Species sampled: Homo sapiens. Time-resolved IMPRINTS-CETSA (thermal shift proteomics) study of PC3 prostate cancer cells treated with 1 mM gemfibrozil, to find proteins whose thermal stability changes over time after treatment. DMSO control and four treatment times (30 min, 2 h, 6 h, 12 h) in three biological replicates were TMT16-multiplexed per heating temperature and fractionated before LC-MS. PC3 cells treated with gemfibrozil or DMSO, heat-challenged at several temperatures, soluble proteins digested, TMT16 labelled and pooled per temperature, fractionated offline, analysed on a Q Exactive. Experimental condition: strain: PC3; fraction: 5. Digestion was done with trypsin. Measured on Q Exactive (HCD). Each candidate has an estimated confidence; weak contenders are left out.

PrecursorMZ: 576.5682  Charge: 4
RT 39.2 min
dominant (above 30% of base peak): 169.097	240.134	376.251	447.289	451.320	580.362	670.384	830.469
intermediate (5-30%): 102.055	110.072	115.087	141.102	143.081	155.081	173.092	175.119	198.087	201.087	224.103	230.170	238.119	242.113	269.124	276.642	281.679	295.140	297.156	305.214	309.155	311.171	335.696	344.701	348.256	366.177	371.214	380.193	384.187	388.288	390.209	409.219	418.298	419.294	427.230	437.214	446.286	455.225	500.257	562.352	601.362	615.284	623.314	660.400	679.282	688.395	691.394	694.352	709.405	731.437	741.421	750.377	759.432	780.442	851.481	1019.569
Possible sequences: {"[+304.2071]-AAPGSAAPAAGSAPAAAEEK[+304.2071]": 0.99}
Calculated monoisotopic mass: 2302.2414 Da; Precursor error: +1.0 ppm; Cleavages seen: 12 of 19; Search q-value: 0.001; Neutral mass: 2302.244 Da; Peptide ends: one end was not made by the enzyme; Residues whose order the peaks leave open: P3-G4, P8-A13, P14-A15
Identified fragments: 102.06: imm E, 115.09: internal-AA-CO, 141.10: internal-AP-CO, 143.08: internal-AA, 155.08: internal-PG, 169.10: internal-AP, 173.09: internal-AE-CO, 201.09: internal-AE, 224.10: internal-PGS-H2O, 240.13: internal-AAP, 242.11: internal-PGS, 281.68: y_2-H2O^2, 297.16: internal-PAAG, 305.21: cleaved tag, 311.17: internal-AAPA, 348.26: a_1, 376.25: b_1, 384.19: internal-PGSAA, 419.29: a_2, 447.29: b_2, 451.32: y_1, 455.23: internal-PAAGSA, 562.35: y_2-H2O, 580.36: y_2, 601.36: b_4, 660.40: a_5, 670.38: b_5-H2O, 688.40: b_5, 691.39: y_3-H2O, 709.41: y_3, 731.44: a_6, 741.42: b_6-H2O, 759.43: b_6, 780.44: y_4, 830.47: b_7, 851.48: y_5, 1019.57: y_7